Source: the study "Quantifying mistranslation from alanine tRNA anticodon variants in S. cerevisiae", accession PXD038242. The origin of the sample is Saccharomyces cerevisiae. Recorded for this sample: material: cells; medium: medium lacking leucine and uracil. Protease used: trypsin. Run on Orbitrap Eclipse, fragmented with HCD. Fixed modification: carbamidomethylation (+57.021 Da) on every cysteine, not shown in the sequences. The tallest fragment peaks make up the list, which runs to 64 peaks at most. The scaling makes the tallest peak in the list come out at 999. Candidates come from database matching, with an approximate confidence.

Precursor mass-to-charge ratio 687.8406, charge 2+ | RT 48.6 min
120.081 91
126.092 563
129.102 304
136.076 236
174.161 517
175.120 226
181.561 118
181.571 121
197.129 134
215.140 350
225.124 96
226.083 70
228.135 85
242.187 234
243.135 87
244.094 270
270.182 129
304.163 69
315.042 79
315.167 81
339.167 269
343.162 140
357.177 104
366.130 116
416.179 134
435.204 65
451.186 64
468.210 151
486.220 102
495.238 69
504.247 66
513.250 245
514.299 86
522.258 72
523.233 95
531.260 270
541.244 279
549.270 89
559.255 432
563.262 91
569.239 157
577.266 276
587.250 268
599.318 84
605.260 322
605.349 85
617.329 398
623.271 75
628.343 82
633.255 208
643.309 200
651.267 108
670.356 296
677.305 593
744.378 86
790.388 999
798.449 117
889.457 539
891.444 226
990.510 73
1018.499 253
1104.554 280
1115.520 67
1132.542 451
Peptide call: ELNEVINQMER (99%)
Modifications: none; Theoretical neutral mass: 1373.6609 Da; Mass error: +4.2 ppm; Share of listed intensity explained: 36%; Cleavages seen: 9 of 10; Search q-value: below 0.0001; Protein: Structural maintenance of chromosomes protein 3 (SMC3, P47037); Residues: 238-248; Species: Saccharomyces cerevisiae; Observed mass: 1373.667 Da
Matched peaks: 790.39 (y_6); 677.31 (y_5); 889.46 (y_7); 1132.54 (y_9); 215.14 (a_2); 339.17 (b_3-H2O); 1018.50 (y_8); 175.12 (y_1); 468.21 (b_4-H2O); 343.16 (int NEV); 357.18 (b_3); 486.22 (b_4); 225.12 (b_2-H2O); 563.26 (y_4); 243.14 (b_2); 304.16 (y_2); 1115.52 (y_9-NH3); 435.20 (y_3)